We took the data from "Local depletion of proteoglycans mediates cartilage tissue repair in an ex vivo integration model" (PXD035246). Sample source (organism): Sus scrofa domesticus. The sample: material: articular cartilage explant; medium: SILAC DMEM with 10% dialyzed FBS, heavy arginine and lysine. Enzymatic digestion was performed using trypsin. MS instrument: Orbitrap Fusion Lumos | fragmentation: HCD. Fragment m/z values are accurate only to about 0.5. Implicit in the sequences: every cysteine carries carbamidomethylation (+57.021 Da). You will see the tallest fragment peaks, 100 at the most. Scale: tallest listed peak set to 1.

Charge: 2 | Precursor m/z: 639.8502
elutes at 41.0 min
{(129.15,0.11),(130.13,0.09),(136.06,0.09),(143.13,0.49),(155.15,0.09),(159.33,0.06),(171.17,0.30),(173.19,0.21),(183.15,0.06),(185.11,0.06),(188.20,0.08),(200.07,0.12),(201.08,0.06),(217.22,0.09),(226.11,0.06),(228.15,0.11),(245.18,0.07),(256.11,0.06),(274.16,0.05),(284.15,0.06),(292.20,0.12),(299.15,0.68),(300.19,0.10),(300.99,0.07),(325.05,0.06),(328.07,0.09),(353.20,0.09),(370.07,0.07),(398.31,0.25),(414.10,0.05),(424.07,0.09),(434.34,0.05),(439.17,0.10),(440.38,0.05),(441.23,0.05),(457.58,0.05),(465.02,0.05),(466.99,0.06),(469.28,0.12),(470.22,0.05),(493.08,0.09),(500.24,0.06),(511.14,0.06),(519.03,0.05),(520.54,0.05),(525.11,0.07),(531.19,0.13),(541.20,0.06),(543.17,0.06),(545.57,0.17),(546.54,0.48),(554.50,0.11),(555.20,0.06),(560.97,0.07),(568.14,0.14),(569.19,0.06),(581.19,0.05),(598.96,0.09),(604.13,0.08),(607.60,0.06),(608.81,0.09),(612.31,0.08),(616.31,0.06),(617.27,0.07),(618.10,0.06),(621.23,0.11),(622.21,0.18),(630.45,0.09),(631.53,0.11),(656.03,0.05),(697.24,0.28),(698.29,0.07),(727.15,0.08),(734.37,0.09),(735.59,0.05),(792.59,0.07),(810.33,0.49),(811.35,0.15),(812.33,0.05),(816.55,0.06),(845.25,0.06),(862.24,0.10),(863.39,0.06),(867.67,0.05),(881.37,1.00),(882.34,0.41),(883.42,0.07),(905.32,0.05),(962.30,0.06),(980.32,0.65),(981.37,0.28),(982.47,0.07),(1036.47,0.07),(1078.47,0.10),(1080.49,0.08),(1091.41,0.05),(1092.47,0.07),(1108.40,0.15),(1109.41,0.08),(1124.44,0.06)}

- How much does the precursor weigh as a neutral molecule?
  M = (m/z − 1.00728) × 2 = 1277.686 Da.

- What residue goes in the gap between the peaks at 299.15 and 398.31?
  Measured gap 99.16 versus residue mass 99.07: a match to valine (V).

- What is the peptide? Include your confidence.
  GLQVALEEFHK[Label:13C(6)15N(2)] [very strong]

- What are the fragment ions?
  155.15 (y1), 292.20 (y2), 439.17 (y3), 568.14 (y4), 697.24 (y5), 810.33 (y6), 881.37 (y7), 980.32 (y8), 1108.40 (y9), 171.17 (b2), 299.15 (b3), 398.31 (b4), 469.28 (b5), 1124.44 (b10), 274.16 (y2-H2O), 1091.41 (y9-NH3), 143.13 (a2), 370.07 (a4), 569.19 (y4 M+1), 698.29 (y5 M+1), 811.35 (y6 M+1), 882.34 (y7 M+1), 981.37 (y8 M+1), 1109.41 (y9 M+1)

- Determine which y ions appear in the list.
  y1, y2, y3, y4, y5, y6, y7, y8 and y9.

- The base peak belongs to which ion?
  m/z 881.37, ion y7, the last 7 residues (ALEEFHK), charge 1+.